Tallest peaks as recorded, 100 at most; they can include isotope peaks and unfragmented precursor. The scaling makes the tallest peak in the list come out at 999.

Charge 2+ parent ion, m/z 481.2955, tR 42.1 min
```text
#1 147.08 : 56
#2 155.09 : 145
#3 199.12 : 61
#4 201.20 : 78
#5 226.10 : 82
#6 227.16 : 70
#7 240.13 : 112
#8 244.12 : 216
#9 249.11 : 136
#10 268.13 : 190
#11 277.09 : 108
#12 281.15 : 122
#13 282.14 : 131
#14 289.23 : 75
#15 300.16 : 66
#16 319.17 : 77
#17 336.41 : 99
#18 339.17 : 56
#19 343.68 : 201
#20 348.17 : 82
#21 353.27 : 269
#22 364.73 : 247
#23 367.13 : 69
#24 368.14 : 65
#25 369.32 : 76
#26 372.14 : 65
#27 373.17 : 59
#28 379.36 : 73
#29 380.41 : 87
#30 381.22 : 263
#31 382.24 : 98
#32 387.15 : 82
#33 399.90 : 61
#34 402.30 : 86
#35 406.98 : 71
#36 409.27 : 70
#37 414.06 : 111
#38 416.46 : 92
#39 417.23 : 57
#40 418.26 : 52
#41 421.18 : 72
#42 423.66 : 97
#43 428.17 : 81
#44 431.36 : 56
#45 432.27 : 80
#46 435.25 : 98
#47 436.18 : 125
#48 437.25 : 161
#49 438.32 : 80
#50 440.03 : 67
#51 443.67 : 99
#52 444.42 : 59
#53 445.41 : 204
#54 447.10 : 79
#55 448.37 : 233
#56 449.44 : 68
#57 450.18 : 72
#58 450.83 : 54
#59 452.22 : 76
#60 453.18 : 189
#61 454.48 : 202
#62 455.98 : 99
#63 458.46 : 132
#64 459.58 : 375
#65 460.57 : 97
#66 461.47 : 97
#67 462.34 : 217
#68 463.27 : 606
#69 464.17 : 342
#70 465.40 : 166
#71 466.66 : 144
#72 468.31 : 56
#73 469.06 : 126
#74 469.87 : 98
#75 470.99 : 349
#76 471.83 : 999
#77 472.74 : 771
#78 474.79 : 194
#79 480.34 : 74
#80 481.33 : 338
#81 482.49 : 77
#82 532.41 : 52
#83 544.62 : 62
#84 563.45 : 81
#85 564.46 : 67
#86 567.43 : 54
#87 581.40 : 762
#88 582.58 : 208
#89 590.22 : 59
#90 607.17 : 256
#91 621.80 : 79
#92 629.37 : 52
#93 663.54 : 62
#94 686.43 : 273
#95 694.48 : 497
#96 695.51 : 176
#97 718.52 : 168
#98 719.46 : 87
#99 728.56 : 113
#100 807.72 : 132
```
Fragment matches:
m/z 147.08: y1
m/z 244.12: y2
m/z 694.48: y6
m/z 155.09: b2
m/z 268.13: b3
m/z 718.52: b7
m/z 226.10: y2-H2O
m/z 463.27: y4-NH3
m/z 240.13: a3
m/z 381.22: y3 or b4
m/z 581.40: y5 or b6
m/z 471.83: parent-H2O²⁺
m/z 695.51: y6 isotope
m/z 719.46: b7 isotope
Candidates:
1. GPIITVHPK (0.99)
Mods: none; Molecular formula: C45H76N12O11; Monoisotopic mass: 960.5757 Da; Cleavages seen: 4 of 8; Protein match: Epididymis-specific alpha-mannosidase (MAN2B2, Q9Y2E5); Measured neutral mass: 960.576 Da

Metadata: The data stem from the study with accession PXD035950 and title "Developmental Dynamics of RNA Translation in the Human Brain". In terms of species, the sample is from Homo sapiens. Sample conditions: material: neurons. For digestion, trypsin was used. Acquisition details: instrument LTQ Orbitrap Velos, fragmentation CID. Fragment m/z values are accurate only to about 0.5.